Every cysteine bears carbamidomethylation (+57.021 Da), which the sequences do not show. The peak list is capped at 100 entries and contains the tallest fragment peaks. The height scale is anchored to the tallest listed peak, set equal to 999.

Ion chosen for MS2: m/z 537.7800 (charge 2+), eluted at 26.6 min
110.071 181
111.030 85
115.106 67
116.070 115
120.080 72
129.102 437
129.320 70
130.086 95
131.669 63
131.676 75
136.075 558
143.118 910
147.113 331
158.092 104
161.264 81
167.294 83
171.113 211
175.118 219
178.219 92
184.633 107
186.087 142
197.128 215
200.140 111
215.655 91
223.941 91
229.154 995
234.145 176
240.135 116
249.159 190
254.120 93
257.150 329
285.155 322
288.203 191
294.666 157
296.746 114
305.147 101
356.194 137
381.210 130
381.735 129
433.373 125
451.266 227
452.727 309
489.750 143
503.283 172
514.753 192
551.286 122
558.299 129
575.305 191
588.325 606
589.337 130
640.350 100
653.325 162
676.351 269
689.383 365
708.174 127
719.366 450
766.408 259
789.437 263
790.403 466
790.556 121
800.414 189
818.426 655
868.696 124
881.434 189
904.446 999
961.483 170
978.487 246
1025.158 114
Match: GINAMHYLR - high
Modifications: none | Calculated mass: 1073.5440 Da | Bond coverage: 7 of 8 | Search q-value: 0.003 | Protein match: Chitinase ChiA (chiA, A5FB63) | Organism: Flavobacterium johnsoniae | Observed mass: 1073.545 Da | Specificity: one end was not made by the enzyme
Peak assignments: y1 175.118; y2 288.203; y3 451.266; y4 588.325; y4^2 294.666; y5 719.366; y6 790.403; y7 904.446; y7^2 452.727; b2 171.113; b3 285.155; b4 356.194; y1-NH3 158.092; a2 143.118; H immonium 110.071; Y immonium 136.075

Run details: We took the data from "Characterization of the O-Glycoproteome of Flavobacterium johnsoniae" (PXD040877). The sample analysed here came from Flavobacterium johnsoniae UW101. The sample: strain: UW101; extract: SDS-PAGE gel bands, trypsin digest. The digesting enzyme was trypsin. For these measurements the instrument was Orbitrap Fusion Lumos.